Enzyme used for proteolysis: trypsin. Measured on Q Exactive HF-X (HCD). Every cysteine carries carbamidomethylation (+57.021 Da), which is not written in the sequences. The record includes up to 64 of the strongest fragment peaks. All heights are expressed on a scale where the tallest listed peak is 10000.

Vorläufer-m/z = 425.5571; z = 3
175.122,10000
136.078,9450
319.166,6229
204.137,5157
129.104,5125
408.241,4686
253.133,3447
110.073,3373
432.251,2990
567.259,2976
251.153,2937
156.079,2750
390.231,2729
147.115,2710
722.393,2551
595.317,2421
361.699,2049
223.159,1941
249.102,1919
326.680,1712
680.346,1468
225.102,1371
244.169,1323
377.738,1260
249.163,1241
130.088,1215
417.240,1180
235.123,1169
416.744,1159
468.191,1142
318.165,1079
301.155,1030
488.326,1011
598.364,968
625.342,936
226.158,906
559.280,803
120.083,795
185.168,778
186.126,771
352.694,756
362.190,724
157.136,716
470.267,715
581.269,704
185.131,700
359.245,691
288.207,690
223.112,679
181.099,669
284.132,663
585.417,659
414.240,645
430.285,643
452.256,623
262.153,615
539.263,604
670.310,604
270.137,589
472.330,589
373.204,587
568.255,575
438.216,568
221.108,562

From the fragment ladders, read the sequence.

The precursor appears at m/z 425.5571 with charge 3+; its neutral mass is 1273.649 Da.

Start at 19.018 (water plus a proton) and follow the y series from the C-terminus:
y1 147.115: +128.097 = K
y2 204.137: +57.022 = G
y3 319.166: +115.029 = a mass that would fit D
y4 432.251: +113.085 = L/I
y5 595.317: +163.066 = Y
From the end of the y ladder to the whole peptide (MH+): 679.34 = a gap, left open

b ladder as read from the N-terminus, with a proton (1.007) as the base:
b? 438.216: +437.209 = a gap, left open
b? 567.259: +129.043 = E
b? 680.346: +113.087 = L/I

These steps get as far as {437.209}ELYL{115.029}GK, leaving the gaps open. Leu and Ile weigh the same, so both are written L.

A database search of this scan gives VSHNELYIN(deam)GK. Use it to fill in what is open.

The gap of 437.209 is VSHN, calculated 437.202.
The gap of 115.029 is N(deam), calculated 115.027.
The whole peptide comes to 1273.630 Da, against 1273.649 measured.

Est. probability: 99%
Peak identities: y1 (147.115), y2 (204.137), y3 (319.166), y4 (432.251), y5 (595.317), b4 (438.216), b5 (567.259), b5²⁺ (284.132), b6 (680.346), y1-H2O (129.104), y1-NH3 (130.088), y2-H2O (186.126), y3-H2O (301.155), y4-H2O (414.240), a5 (539.263), int(SHNE) (468.191), imm H (110.073), imm Y (136.078)